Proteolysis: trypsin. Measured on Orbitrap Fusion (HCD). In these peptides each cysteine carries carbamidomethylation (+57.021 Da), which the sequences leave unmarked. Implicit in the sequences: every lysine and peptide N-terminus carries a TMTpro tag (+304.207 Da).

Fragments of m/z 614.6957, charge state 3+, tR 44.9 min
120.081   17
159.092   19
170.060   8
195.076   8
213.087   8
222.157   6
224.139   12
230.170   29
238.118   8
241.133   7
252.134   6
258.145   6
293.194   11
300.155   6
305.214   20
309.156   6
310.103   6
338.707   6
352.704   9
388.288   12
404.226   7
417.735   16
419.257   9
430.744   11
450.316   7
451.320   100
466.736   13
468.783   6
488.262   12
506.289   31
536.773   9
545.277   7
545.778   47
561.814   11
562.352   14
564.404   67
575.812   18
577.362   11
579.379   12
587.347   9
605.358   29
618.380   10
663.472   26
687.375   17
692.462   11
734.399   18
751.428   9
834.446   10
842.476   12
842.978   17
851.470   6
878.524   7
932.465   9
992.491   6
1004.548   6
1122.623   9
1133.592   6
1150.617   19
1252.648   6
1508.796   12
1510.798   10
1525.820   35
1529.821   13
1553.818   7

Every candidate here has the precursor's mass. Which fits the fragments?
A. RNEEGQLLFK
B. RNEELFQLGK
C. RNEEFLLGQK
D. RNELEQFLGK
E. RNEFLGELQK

Best fit: E
Matches among the b and y ions: 2 for A, 2 for B, 3 for C, 2 for D and 8 for E.

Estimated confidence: 0.98
Fragment matches: 120.081 imm. F; 300.155 internal LGE; 305.214 whole tag; 352.704 b3++; 451.320 y1+; 562.352 y2-NH3+; 575.812 b7++; 579.379 y2+; 687.375 b3-NH3+; 692.462 y3+; 834.446 b4-NH3+; 851.470 b4+; 878.524 y5+; 1004.548 b6-NH3+; 1122.623 a7+; 1133.592 b7-NH3+; 1150.617 b7+